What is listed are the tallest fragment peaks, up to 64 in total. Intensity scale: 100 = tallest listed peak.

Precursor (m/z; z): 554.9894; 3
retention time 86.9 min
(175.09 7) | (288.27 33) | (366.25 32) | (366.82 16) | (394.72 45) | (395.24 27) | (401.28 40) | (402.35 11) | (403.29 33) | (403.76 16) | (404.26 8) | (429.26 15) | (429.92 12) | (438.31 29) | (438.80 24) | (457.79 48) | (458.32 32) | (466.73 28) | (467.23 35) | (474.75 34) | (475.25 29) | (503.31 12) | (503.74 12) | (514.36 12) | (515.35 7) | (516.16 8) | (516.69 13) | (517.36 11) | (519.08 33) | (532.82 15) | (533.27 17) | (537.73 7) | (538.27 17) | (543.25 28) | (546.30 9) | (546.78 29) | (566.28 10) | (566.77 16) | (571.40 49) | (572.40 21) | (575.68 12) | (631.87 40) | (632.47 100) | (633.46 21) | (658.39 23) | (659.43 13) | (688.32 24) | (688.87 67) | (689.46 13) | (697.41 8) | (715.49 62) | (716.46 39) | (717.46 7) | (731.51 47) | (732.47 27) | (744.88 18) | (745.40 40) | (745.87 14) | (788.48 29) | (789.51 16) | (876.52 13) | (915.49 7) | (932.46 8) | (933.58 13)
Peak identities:
  175.09 y1+
  288.27 y2+
  401.28 y3+
  514.36 y4+
  571.40 y5+
  658.39 y6+
  715.49 y7+
  438.31 y8++
  932.46 y9+
  467.23 y9++
  517.36 b2+
  632.47 b3+
  731.51 b4+
  788.48 b5+
  474.75 b6++
  503.31 b7++
  546.78 b8++
  575.68 b9++
  631.87 b10++
  688.87 b11++
  745.40 b12++
  697.41 y7-H2O+
  915.49 y9-NH3+
  537.73 b8-H2O++
  402.35 y3+ M+1
  572.40 y5+ M+1
  633.46 b3+ M+1
  659.43 y6+ M+1
  732.47 b4+ M+1
  789.51 b5+ M+1
Possible identities:
1. (tmtpro)-VLDVGC(cam)GSGLLLR (99%)
PTMs: a TMTpro tag on the N-terminus and carbamidomethylation on C6
Calculated mass: 1661.9459 Da
Precursor error: +0.3 ppm
Explained intensity: 55%
Cleavages seen: 11 of 12
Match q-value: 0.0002
From protein: Methyltransferase (KY5_6657, A0A291QJQ8)
Protein's organism: Streptomyces formicae
Order not shown by the fragments: V1-L2

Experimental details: Sample: Streptomyces formicae. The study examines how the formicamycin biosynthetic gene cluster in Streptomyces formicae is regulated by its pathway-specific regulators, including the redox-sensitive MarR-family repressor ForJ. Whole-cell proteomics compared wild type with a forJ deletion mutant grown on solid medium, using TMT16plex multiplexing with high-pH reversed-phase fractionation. Experimental condition: material: whole-cell biomass; medium: SFM agar; time: 5 days growth. Protease: trypsin. Fragmentation was carried out by CID, with Orbitrap Eclipse as the instrument. Fragment m/z values are accurate only to about 0.5.